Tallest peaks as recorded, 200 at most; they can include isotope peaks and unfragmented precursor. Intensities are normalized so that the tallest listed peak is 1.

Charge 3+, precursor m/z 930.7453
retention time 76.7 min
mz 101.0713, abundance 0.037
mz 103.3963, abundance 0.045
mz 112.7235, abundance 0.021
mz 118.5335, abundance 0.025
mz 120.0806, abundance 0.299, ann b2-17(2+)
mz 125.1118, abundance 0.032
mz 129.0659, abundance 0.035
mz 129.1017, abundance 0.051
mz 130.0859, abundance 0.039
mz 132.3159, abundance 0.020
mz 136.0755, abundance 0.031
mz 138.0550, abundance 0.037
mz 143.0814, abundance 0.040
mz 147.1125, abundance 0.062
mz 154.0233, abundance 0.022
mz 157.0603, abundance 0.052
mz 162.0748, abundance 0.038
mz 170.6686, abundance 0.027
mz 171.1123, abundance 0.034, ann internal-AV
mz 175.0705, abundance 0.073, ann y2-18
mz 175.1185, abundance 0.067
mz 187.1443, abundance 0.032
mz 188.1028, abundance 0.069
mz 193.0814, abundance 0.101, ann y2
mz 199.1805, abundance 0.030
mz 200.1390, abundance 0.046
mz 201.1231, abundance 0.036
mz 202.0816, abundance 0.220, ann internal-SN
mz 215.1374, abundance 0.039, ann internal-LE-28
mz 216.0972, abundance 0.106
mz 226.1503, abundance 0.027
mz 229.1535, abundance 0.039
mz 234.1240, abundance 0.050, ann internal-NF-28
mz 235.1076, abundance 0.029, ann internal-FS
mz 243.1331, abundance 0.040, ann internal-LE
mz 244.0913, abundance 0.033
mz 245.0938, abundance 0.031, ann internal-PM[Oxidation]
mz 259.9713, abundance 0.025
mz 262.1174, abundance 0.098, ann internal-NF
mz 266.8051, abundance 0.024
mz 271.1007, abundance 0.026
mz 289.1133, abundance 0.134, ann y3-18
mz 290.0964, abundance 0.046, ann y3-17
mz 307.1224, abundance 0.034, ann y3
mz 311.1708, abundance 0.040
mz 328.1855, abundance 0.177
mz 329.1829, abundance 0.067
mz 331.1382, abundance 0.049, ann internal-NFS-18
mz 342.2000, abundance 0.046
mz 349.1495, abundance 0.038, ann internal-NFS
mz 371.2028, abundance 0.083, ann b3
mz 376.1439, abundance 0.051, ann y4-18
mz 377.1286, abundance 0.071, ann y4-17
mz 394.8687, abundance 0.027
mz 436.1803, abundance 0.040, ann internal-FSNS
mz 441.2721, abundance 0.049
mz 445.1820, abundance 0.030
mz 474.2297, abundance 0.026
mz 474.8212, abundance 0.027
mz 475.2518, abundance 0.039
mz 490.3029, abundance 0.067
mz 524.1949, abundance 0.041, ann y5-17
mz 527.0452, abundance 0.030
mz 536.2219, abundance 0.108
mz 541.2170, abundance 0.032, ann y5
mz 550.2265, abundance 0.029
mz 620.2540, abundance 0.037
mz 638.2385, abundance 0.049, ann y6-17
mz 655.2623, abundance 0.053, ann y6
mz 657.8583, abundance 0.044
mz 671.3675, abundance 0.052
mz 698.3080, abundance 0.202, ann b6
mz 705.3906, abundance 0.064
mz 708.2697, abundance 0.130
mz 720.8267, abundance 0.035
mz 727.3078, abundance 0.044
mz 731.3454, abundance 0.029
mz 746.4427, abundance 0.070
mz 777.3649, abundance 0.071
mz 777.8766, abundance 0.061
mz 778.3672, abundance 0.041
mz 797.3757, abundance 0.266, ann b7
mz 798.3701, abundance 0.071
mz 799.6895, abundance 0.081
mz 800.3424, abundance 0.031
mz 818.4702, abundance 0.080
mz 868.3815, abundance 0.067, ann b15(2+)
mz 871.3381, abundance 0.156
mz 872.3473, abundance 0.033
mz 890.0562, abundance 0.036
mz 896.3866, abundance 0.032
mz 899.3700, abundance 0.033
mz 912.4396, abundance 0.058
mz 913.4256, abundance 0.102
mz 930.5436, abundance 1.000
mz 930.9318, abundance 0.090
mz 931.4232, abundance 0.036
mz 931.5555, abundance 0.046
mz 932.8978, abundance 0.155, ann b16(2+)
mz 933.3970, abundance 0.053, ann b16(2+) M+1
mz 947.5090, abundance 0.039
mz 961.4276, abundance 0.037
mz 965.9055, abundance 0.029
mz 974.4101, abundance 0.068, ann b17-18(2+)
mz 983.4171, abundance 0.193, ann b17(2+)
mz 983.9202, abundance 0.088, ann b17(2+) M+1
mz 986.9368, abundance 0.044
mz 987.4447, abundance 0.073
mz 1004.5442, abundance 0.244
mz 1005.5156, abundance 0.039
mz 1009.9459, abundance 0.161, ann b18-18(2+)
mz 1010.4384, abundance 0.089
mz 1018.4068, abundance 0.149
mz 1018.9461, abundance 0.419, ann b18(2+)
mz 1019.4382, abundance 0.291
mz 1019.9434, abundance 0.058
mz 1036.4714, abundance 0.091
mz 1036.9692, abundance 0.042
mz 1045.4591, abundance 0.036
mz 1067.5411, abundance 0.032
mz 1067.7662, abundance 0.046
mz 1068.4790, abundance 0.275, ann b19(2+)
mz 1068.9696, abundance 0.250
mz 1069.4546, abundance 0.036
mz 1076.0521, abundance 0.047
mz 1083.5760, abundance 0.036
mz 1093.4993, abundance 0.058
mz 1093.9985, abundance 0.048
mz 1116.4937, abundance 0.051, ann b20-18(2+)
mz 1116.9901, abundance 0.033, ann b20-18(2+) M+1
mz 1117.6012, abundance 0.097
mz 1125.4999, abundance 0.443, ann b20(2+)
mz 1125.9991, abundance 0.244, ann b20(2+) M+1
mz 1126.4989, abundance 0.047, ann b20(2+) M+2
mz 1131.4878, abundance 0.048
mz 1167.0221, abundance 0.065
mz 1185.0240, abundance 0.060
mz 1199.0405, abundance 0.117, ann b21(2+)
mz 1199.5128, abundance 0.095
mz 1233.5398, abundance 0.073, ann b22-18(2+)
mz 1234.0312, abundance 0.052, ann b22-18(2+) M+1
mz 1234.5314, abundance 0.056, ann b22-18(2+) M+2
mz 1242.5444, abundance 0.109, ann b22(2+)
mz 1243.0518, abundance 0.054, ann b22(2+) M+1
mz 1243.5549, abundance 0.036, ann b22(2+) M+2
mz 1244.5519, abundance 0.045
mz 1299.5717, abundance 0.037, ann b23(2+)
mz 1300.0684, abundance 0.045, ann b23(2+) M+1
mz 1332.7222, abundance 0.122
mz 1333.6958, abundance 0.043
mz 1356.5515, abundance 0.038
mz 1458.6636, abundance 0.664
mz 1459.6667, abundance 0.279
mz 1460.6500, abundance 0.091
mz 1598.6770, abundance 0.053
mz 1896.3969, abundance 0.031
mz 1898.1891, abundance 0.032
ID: VRDPDDVPM[Oxidation]AEDLEHETAVNFSNSS (firm, 99%)
Formula: C115H176N32O47S
Theoretical neutral mass: 2789.2086 Da
Mass error: +1.9 ppm
Share of listed intensity explained: 39%
Precursor neutral mass: 2789.214 Da
Order not shown by the fragments: V1-D3, P4-D6, P8-H15

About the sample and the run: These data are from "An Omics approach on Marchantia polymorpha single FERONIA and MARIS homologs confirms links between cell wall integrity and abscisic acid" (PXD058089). The sample was sourced from Marchantia polymorpha. Proteins were proteolysed with trypsin. The measurements used Q Exactive Plus as the mass spectrometer and HCD for fragmentation.